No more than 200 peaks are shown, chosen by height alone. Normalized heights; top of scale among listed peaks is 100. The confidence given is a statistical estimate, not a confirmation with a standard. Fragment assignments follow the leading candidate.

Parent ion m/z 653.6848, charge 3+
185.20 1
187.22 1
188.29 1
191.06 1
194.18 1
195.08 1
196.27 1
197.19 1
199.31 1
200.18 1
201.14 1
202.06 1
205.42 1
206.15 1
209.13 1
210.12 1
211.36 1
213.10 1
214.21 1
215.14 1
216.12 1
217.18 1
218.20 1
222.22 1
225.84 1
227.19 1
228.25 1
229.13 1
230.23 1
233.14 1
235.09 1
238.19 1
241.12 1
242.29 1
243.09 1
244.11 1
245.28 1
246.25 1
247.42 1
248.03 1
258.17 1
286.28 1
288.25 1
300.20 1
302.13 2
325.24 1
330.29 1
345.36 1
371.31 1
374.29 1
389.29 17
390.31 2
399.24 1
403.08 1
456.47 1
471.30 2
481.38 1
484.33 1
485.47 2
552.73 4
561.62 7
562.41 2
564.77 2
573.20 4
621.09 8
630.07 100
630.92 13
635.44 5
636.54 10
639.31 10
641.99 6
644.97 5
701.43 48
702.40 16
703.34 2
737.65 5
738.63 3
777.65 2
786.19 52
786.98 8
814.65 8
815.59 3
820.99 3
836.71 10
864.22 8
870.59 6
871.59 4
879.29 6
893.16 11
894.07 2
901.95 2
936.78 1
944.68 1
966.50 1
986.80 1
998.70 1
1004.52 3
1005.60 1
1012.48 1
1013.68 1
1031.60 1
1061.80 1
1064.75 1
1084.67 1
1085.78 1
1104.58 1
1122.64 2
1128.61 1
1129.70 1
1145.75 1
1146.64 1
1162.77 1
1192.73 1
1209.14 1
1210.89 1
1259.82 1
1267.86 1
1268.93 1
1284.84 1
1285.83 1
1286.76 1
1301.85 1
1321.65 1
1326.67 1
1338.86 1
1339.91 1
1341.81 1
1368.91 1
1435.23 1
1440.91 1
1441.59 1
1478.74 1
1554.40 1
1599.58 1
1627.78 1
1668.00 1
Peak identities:
389.29 y3
390.31 y3 M+1
561.62 y5
621.09 y11-H2O^2+
630.07 y11^2+
701.43 b6
702.40 b6 M+1
786.19 b14^2+
836.71 b15^2+
893.16 b16^2+
Assignment: SQLRTDLPSFRPGDTLR, probability 99%
Calculated monoisotopic mass: 1958.0334 Da; Error: -0.4 ppm; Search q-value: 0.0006; Species: Staphylococcus aureus; Precursor neutral mass: 1958.033 Da; Stretches of unproven order: S1-D6, L7-P12, G13-D14

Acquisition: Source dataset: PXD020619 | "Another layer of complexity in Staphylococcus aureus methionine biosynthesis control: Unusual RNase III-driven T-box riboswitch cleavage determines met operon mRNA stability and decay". Source species: Staphylococcus aureus subsp. aureus str. Newman. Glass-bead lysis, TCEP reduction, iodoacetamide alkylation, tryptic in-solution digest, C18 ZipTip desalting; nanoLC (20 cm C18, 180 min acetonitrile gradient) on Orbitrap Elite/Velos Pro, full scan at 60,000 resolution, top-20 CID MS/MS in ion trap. Digestion protease: trypsin. Fragment m/z values are accurate only to about 0.5.